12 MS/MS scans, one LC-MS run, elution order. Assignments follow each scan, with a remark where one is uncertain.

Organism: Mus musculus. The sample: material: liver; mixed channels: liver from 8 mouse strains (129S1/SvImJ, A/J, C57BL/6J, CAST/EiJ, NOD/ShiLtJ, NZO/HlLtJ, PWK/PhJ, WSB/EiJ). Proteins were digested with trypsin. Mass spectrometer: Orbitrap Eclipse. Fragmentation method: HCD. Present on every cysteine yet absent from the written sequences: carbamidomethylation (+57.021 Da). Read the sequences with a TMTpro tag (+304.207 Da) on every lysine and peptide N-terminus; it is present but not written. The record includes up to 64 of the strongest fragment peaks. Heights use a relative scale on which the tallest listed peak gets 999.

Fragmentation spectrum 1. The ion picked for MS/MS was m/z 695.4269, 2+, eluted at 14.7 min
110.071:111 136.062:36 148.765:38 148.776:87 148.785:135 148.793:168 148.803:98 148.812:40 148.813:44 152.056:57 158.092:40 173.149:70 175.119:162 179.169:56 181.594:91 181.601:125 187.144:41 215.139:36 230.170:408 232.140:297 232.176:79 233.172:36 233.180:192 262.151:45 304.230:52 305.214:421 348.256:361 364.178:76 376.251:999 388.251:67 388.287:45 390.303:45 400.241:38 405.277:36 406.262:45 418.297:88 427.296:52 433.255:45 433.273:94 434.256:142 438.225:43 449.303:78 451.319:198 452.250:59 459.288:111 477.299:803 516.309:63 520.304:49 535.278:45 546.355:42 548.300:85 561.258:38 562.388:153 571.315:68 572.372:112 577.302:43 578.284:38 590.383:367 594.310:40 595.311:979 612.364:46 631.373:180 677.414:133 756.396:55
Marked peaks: -
Shortlist: not identified

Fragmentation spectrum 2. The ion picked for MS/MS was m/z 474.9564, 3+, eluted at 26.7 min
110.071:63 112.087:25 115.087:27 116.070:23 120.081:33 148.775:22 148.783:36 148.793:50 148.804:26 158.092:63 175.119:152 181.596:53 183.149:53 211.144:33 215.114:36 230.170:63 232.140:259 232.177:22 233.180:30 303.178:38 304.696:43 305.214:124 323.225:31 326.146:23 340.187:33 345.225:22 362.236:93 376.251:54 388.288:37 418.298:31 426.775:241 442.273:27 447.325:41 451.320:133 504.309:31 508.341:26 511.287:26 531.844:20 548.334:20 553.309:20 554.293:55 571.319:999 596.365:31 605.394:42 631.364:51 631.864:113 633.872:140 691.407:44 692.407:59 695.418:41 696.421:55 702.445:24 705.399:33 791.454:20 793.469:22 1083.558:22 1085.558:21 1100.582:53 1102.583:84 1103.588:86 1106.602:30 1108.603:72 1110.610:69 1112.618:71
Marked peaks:
ion	m/z
y5	571.319
y2	232.140
b2^2	426.775
y1	175.119
tag ion	305.214
y1-NH3	158.092
y5-NH3	554.293
int. PL-CO	183.149
y2-NH3	215.114
int. PLE	340.187
int. PL	211.144
b5^2	596.365
Imm-R-NH3	112.087
y5-H2O	553.309
b4^2	531.844
Shortlist:
1. KDPLEGR 65%

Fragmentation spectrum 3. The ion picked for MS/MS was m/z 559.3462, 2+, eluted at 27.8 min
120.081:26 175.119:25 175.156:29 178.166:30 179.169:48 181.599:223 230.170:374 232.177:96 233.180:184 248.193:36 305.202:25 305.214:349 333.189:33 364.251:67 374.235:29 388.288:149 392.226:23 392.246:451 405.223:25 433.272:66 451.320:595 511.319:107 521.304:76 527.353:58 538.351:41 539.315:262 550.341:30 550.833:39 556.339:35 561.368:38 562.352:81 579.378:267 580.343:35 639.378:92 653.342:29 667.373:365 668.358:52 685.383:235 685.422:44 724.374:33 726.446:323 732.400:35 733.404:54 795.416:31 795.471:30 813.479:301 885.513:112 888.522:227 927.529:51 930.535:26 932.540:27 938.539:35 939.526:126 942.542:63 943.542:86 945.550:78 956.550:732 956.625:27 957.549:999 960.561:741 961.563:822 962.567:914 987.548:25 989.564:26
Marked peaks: -
Shortlist: unknown

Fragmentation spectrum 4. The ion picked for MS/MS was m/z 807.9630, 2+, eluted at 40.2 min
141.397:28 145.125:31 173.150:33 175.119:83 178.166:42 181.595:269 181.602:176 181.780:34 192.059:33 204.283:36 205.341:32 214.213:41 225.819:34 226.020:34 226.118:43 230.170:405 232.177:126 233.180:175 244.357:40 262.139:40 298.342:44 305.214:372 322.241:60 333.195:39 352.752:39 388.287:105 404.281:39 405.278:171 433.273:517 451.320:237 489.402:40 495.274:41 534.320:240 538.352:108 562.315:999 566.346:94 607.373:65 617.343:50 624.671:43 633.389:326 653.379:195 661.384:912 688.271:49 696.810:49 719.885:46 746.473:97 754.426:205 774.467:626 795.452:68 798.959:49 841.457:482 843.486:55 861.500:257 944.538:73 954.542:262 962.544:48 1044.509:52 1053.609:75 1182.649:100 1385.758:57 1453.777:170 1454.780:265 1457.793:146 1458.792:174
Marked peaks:
ion	m/z
b3	661.384
b4	774.467
y5	841.457
tag ion	305.214
a3	633.389
y6	954.542
b5	861.500
y7^2	534.320
y1	451.320
y4	754.426
y3	653.379
y2	538.352
a4	746.473
b6-H2O	944.538
b5-H2O	843.486
prec-H2O^2	798.959
b6	962.544
Shortlist:
1. DQLLSTDSK 60%
2. DQLLSDTSK 10%
The peaks leave doubt about the order of one residue pair.

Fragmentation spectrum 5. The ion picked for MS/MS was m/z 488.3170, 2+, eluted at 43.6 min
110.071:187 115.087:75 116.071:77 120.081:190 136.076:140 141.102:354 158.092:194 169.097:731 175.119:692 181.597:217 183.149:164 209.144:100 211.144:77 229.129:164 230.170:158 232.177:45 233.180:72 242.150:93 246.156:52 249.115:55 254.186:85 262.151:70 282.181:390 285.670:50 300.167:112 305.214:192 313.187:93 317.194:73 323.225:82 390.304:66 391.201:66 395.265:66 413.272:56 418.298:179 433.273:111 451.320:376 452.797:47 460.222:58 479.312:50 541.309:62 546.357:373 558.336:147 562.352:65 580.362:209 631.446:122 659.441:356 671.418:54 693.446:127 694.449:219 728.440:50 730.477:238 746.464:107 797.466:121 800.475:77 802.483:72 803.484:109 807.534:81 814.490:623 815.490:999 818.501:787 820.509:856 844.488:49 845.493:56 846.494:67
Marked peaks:
ion	m/z
y1	175.119
b3	546.357
b4	659.441
b5	730.477
y1-NH3	158.092
tag ion	305.214
b1	418.298
y2-NH3	229.129
y6	558.336
a4	631.446
y3-NH3	300.167
int. AGLA	313.187
int. AGL	242.150
y3	317.194
a1	390.304
y6-NH3	541.309
y2	246.156
prec-H2O^2	479.312
Shortlist:
1. LAGLAAR 60%

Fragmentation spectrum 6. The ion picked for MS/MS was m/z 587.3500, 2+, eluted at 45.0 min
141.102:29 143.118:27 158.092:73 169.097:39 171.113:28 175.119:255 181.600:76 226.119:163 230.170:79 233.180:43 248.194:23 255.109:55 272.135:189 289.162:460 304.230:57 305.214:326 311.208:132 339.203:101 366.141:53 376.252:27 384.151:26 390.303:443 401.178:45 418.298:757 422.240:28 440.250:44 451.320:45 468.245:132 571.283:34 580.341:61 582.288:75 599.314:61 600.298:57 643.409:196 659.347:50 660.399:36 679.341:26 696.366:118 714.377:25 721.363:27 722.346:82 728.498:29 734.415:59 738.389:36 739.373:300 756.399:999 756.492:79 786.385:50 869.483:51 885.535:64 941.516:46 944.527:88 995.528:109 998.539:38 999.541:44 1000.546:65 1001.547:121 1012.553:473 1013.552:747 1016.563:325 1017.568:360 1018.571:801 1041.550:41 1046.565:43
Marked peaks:
ion	m/z
y7	756.399
b1	418.298
y2	289.162
a1	390.303
tag ion	305.214
y7-NH3	739.373
y1	175.119
b4	643.409
y2-NH3	272.135
int. PAG	226.119
int. PAGLE	468.245
int. PAGL	339.203
b5	756.492
int. PAGLEN	582.288
y1-NH3	158.092
b6	885.535
y6	659.347
y3-NH3	401.178
int. PA	169.097
y7-H2O	738.389
y5-NH3	571.283
a5	728.498
int. PA-CO	141.102
int. GL	171.113
int. GL-CO	143.118
Shortlist:
1. IPAGLENR 95%
Error: +1.4 ppm
Order taken from the database: A3-G4

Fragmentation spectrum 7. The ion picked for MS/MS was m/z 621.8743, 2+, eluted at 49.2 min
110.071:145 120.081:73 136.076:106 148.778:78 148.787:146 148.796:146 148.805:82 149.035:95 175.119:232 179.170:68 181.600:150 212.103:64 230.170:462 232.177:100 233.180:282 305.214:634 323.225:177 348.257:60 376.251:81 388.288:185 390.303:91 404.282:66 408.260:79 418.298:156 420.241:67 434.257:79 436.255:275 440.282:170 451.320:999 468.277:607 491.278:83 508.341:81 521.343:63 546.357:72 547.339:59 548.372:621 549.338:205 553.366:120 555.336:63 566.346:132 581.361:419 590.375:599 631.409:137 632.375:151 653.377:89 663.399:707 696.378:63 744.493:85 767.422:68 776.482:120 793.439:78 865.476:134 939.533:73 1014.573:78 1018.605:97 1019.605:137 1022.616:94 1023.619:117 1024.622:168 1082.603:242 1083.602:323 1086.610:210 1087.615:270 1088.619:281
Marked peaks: -
Shortlist: no confident match

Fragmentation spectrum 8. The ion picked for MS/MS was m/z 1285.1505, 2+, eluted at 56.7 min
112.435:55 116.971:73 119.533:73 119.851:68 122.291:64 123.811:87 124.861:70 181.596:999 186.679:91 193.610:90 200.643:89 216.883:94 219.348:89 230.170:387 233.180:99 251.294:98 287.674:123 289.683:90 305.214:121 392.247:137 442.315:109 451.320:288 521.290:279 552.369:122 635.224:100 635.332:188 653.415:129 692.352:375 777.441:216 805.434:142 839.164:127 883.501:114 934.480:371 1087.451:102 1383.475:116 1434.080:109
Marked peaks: -
Shortlist: none found

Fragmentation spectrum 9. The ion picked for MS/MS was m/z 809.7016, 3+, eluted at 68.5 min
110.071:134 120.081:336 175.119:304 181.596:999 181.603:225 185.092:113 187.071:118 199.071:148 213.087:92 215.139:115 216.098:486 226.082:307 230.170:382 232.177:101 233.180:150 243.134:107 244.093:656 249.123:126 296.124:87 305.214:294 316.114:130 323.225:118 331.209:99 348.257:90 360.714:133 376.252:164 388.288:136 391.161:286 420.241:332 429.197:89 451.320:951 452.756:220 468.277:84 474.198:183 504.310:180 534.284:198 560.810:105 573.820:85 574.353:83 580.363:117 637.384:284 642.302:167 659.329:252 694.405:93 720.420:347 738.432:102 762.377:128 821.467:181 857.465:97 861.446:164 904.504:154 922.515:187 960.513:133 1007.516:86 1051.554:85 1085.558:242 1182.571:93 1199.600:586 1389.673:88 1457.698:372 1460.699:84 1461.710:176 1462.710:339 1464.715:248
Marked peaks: -
Shortlist: none found

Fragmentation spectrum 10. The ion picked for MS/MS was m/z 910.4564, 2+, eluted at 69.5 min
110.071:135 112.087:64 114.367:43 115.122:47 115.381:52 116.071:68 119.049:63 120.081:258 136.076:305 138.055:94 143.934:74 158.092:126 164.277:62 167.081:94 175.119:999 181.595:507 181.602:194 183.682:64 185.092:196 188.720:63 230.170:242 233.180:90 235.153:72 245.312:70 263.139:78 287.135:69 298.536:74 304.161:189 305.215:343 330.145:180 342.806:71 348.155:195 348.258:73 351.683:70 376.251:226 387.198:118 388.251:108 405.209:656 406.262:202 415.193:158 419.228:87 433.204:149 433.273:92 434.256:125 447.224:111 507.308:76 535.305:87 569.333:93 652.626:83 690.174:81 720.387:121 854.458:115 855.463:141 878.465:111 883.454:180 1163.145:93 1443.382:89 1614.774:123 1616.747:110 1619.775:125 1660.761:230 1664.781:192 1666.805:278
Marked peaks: -
Shortlist: unassigned

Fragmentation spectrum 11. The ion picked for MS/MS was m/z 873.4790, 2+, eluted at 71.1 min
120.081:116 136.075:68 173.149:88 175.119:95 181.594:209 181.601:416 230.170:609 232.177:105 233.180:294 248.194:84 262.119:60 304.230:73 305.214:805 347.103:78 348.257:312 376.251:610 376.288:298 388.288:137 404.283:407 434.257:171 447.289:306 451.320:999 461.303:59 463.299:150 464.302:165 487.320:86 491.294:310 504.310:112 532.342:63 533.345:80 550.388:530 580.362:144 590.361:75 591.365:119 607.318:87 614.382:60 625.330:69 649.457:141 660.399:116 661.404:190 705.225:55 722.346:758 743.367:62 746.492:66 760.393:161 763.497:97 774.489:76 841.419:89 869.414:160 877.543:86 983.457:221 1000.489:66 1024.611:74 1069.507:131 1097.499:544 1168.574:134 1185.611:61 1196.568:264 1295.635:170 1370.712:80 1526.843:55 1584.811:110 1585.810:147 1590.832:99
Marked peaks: -
Shortlist: unassigned

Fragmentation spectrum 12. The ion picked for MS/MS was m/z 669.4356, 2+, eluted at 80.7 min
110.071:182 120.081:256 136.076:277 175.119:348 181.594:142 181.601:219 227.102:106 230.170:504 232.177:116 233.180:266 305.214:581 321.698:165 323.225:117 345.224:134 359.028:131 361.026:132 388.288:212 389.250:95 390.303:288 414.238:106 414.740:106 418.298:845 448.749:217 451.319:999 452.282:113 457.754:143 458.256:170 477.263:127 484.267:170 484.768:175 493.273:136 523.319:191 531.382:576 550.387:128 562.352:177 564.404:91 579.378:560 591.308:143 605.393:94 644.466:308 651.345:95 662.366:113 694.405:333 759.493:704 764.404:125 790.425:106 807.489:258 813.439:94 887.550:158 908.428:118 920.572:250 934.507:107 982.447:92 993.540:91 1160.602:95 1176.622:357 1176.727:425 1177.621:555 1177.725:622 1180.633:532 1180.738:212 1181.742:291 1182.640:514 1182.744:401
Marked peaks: -
Shortlist: unknown